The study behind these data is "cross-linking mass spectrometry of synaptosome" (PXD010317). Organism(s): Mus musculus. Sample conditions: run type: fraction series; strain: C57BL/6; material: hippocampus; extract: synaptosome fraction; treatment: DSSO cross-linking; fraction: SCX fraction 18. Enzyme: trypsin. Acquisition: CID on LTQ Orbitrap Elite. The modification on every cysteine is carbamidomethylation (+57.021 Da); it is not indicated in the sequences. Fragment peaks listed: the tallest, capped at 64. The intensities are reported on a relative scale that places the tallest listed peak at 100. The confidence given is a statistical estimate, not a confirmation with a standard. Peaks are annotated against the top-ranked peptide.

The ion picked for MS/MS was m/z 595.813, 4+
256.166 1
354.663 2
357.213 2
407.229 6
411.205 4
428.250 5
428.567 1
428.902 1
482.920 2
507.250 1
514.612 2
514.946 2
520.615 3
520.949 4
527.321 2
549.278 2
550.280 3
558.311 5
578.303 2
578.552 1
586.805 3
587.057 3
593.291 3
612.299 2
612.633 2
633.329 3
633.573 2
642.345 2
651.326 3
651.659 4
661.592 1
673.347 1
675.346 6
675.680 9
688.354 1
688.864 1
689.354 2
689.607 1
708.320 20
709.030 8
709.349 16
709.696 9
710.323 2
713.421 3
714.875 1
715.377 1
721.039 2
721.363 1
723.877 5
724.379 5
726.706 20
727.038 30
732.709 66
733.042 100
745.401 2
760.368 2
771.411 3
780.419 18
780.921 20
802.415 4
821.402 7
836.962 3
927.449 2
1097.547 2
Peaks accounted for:
- 407.229: y3+
- 593.291: y5+
- 708.320: y6+
- 354.663: y6++
- 821.402: y7+
- 411.205: y7++
- 1097.547: y9+
- 549.278: y9++
- 578.303: y15+++
- 675.346: y18+++
- 709.030: y19+++
- 732.709: y20+++
- 256.166: b3+
- 357.213: b4+
- 642.345: b13++
- 428.567: b13+++
- 723.877: b14++
- 482.920: b14+++
- 780.419: b15++
- 520.615: b15+++
- 836.962: b16++
- 558.311: b16+++
- 714.875: b14-H2O++
- 771.411: b15-H2O++
- 428.902: b13+++ M+1
- 520.949: b15+++ M+1
- 675.680: y18+++ M+1
- 715.377: b14-H2O++ M+1
- 724.379: b14++ M+1
- 733.042: y20+++ M+1
- 780.921: b15++ M+1
Rank 1: ALATPGHTQGHLVYLLDGEPYK [probable]
Modifications: none
Molecular formula: C109H166N28O32
Protein: Probable thioesterase PNKD (Pnkd, Q69ZP3)
Location: 223-244
Species: Mus musculus
Measured neutral mass: 2379.223 Da